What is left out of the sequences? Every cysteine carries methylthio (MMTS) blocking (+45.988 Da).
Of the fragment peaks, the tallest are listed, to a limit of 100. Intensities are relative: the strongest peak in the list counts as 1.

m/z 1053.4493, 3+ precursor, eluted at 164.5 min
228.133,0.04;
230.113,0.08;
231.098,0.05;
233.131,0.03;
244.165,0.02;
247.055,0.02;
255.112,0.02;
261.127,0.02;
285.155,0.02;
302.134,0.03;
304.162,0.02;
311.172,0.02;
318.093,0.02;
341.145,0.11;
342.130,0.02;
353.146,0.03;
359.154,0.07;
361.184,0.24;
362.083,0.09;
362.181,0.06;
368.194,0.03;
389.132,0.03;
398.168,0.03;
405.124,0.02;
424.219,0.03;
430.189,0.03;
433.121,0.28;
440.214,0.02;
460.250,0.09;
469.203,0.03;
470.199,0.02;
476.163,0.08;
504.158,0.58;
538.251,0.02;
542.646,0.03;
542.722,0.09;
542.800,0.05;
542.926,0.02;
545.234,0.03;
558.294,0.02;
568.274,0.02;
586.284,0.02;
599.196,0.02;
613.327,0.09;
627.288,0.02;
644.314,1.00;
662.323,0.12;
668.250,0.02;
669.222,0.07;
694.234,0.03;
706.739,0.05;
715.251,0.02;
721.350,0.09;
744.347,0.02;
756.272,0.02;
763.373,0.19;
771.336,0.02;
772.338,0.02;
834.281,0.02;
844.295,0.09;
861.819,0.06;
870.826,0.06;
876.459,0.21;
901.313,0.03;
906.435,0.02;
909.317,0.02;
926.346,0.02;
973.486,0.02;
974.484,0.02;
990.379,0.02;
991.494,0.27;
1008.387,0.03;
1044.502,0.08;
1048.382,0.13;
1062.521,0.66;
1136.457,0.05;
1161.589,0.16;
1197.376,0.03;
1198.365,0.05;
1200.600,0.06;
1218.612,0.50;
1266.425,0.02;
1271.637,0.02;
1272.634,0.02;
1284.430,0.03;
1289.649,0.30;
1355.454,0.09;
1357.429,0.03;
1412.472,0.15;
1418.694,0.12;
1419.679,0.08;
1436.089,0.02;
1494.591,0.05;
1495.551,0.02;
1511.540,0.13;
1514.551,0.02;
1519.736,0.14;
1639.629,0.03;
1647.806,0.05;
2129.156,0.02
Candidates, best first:
  DPCAAPNEGFCSAGVQTEAGVADLTW(ox)VGER, probability 90%
Modifications: oxidation on W26 | Molecular formula: C131H200N36O47S4 | Theoretical neutral mass: 3157.3249 Da | Error: +0.4 ppm | Intensity explained: 75% | Cleavages seen: 23 of 29 | Taxon: Homo sapiens | Observed mass: 3157.326 Da | Residues the ladder does not order: D1-C3, P6-N7, S12-A13, A22-D23, E29-R30
Interpreted peaks: y2 at 304.162, y3 at 361.184, y4 at 460.250, y5 at 662.323, y6 at 763.373, y7 at 876.459, y9 at 1062.521, y10 at 1161.589, y11 at 1218.612, y12 at 1289.649, y13 at 1418.694, y14 at 1519.736, y15 at 1647.806, b3 at 362.083, b4 at 433.121, b5 at 504.158, b7 at 715.251, b8 at 844.295, b9 at 901.313, b10 at 1048.382, b11 at 1197.376, b13 at 1355.454, b14 at 1412.472, b15 at 1511.540, y5-H2O at 644.314, y9-H2O at 1044.502, y11-H2O at 1200.600, y12-H2O at 1271.637, a4 at 405.124, a5 at 476.163, internal VQ at 228.133, internal QT at 230.113, internal TE at 231.098, internal PC at 247.055, internal GVQ at 285.155, internal TEA at 302.134, internal PCA at 318.093, internal PNE at 341.145, internal QTE at 359.154, internal PCAA at 389.132, internal PNEG at 398.168, internal PNEGF at 545.234, internal PNEGFC at 694.234, y12-H2O isotope at 1272.634

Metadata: Source species: Homo sapiens. Recorded for this sample: strain: HEK293T; material: cells (anti-FLAG immunoprecipitate); time: 48 h after transfection; extract: glycine eluate, trypsin digest. The proteins underwent trypsin digestion. Acquired on Q Exactive with HCD.